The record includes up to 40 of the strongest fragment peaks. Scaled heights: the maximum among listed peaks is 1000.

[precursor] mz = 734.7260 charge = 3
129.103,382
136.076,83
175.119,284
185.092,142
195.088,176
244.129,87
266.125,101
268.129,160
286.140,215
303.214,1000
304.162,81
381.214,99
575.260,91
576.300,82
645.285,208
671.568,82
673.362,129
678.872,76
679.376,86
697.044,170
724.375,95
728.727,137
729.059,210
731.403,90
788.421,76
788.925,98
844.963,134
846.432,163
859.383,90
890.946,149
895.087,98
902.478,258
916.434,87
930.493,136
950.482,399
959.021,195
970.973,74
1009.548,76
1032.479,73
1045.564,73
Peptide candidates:
- (ac)-AATLDLKSKEEKDAELDKR 0.99
Modified residues: acetylation on the N-terminus
Monoisotopic mass: 2201.1539 Da
Mass error: +1.0 ppm
Matched intensity: 68%
Bond coverage: 11 of 18
Matched peaks:
- 175.119: y1
- 185.092: b2
- 244.129: internal KD
- 268.129: b3-H2O
- 286.140: b3
- 303.214: y2
- 381.214: b4-H2O
- 673.362: y17^3
- 678.872: b12^2
- 679.376: b12^2 iso1
- 697.044: y18^3
- 724.375: y12^2
- 728.727: parent-H2O^3
- 729.059: parent-H2O^3 iso1
- 731.403: y6
- 788.421: y13^2
- 788.925: y13^2 iso1
- 844.963: y14^2
- 846.432: y7
- 902.478: y15^2
- 950.482: b17^2
- 959.021: y16^2
- 1009.548: y17^2

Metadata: Sample origin: Homo sapiens. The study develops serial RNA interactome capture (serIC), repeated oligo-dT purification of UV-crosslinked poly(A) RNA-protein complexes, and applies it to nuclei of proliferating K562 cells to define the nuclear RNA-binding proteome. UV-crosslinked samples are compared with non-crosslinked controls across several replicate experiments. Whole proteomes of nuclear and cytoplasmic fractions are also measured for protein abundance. The sample: strain: K562; material: cytoplasmic fraction; extract: total protein; method: nanoLC-MS/MS Q Exactive Plus, data-dependent. Digestion protease: trypsin. Fragmentation method: HCD.